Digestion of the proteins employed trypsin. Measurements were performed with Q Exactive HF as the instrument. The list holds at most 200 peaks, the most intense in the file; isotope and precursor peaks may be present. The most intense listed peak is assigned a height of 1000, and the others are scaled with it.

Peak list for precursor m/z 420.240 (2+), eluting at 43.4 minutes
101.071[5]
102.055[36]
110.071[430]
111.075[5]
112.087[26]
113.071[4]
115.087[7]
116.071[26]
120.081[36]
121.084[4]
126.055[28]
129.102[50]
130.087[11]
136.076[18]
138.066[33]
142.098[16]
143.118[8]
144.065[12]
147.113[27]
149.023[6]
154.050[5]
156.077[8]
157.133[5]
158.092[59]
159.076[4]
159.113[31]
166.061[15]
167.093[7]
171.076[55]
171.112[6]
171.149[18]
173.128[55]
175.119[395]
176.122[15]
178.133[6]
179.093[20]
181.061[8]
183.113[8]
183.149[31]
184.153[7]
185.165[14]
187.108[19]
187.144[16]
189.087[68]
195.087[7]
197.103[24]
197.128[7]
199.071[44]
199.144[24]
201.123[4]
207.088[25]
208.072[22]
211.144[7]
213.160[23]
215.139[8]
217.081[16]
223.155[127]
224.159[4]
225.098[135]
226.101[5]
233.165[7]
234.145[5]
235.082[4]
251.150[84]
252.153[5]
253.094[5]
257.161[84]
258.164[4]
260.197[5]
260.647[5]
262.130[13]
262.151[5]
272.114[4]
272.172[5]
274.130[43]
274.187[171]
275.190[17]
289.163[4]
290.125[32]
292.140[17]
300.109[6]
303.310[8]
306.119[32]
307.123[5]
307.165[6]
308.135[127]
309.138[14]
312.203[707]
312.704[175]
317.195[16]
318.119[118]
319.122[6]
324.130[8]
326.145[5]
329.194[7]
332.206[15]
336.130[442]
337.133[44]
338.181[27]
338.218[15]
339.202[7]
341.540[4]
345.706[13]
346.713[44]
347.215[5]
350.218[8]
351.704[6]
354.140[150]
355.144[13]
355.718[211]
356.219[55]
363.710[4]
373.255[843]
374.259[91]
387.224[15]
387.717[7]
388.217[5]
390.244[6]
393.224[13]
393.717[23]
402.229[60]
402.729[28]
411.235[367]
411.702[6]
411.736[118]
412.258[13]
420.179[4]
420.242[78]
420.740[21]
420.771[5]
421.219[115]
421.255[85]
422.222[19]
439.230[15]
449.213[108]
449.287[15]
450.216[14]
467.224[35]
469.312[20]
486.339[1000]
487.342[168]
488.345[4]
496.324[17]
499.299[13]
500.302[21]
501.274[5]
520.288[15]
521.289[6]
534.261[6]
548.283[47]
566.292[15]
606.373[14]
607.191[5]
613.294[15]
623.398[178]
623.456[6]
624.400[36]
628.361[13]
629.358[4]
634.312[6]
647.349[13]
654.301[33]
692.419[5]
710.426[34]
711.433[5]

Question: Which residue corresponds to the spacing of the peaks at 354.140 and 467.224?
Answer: gap=113.084; residue=leucine or isoleucine (L/I); residue mass=113.084

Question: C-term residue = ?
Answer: That is arginine (R).

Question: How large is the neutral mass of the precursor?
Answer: The expression (m/z − 1.00728) × 2 evaluates to 838.465 Da.

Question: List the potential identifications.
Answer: ESHIVVR
Certainty: 0.99

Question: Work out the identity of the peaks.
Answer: 102.055 [a_1] | 110.071 [imm(H)] | 111.075 [imm(H) isotope] | 112.087 [imm(R-NH3)] | 158.092 [y_1-NH3] | 171.149 [internal-VV-CO] | 175.119 [y_1] | 176.122 [y_1 isotope] | 185.165 [internal-IV-CO] | 189.087 [a_2] | 197.103 [internal-SH-CO] | 199.071 [b_2-H2O] | 199.144 [internal-VV] | 207.088 [internal-SH-H2O] | 213.160 [internal-IV] | 217.081 [b_2] | 223.155 [internal-HI-CO] | 224.159 [internal-HI-CO isotope] | 225.098 [internal-SH] | 226.101 [internal-SH isotope] | 251.150 [internal-HI] | 252.153 [internal-HI isotope] | 257.161 [y_2-NH3] | 258.164 [y_2-NH3 isotope] | 274.187 [y_2] | 275.190 [y_2 isotope] | 312.203 [y_5^2+] | 312.704 [y_5^2+ isotope] | 326.145 [a_3] | 336.130 [b_3-H2O] | 337.133 [b_3-H2O isotope] | 338.181 [internal-SHI] | 346.713 [y_6-H2O^2+] | 347.215 [y_6-H2O^2+ isotope] | 350.218 [internal-HIV] | 354.140 [b_3] | 355.144 [b_3 isotope] | 355.718 [y_6^2+] | 356.219 [y_6^2+ isotope] | 373.255 [y_3] | 374.259 [y_3 isotope] | 411.235 [precursor-H2O^2+] | 411.736 [precursor-H2O^2+ isotope] | 420.242 [precursor^2+] | 420.740 [precursor^2+ isotope] | 439.230 [a_4] | 449.213 [b_4-H2O] | 449.287 [internal-HIVV] | 450.216 [b_4-H2O isotope] | 467.224 [b_4] | 469.312 [y_4-NH3] | 486.339 [y_4] | 487.342 [y_4 isotope] | 488.345 [y_4 2nd isotope] | 548.283 [b_5-H2O] | 566.292 [b_5] | 606.373 [y_5-NH3] | 623.398 [y_5] | 624.400 [y_5 isotope] | 647.349 [b_6-H2O] | 692.419 [y_6-H2O] | 710.426 [y_6] | 711.433 [y_6 isotope]

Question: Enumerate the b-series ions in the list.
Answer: b2, b3, b4 and b5.